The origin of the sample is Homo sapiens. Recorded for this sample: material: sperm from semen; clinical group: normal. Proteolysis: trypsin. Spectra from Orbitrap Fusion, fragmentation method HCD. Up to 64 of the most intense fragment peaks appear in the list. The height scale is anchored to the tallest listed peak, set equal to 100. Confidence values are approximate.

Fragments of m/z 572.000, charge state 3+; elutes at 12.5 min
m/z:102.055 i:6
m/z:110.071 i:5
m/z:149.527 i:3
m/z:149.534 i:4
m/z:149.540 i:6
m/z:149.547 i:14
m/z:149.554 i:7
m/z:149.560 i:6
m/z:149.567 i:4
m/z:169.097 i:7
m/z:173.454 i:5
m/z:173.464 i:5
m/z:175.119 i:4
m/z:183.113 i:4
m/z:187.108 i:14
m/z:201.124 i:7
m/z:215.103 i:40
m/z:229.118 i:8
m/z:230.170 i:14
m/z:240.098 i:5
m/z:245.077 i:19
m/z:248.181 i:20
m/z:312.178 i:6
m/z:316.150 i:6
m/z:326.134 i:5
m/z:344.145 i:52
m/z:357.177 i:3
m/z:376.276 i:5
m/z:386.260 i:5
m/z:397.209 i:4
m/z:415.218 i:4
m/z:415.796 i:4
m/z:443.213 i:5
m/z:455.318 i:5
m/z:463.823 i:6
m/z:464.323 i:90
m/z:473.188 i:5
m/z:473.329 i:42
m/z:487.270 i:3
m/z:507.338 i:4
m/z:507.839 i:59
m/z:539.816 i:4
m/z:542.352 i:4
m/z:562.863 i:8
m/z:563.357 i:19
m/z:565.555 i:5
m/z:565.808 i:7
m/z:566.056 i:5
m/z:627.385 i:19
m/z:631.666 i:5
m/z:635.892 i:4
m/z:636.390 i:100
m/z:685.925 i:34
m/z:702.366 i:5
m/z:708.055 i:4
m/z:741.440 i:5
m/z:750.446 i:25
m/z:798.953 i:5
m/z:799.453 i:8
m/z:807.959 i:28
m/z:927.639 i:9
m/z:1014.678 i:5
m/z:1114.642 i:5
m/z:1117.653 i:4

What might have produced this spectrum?
VDEVEQSPK(+229.16)PK(+229.16) (prob. 0.99)

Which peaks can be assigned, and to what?
636.390 [y7++], 464.323 [y4++], 507.839 [y5++], 344.145 [b3], 473.329 [y2], 215.103 [b2], 685.925 [y8++], 807.959 [y10++], 750.446 [y9++], 245.077 [int(DE)], 627.385 [y7-H2O++], 563.357 [y6-NH3++], 187.108 [a2], 230.170 [tag ion], 927.639 [y4], 799.453 [y10-NH3++], 229.118 [int(EV)], 562.863 [y6-H2O++], 201.124 [int(EV-CO)], 316.150 [a3], 102.055 [E immonium], 798.953 [y10-H2O++], 741.440 [y9-H2O++], 473.188 [int(DEVE)], 455.318 [y2-H2O], 326.134 [b3-H2O], 443.213 [b4], 1014.678 [y5], 376.276 [y1], 415.796 [y3++], 542.352 [int(SPK(+229.16))], 415.218 [a4], 357.177 [int(VEQ)]

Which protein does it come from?
Nuclear pore complex-interacting protein family member B15 (NPIPB15, A6NHN6), residues 363 to 373; the same sequence is also encoded elsewhere (other genes: 4).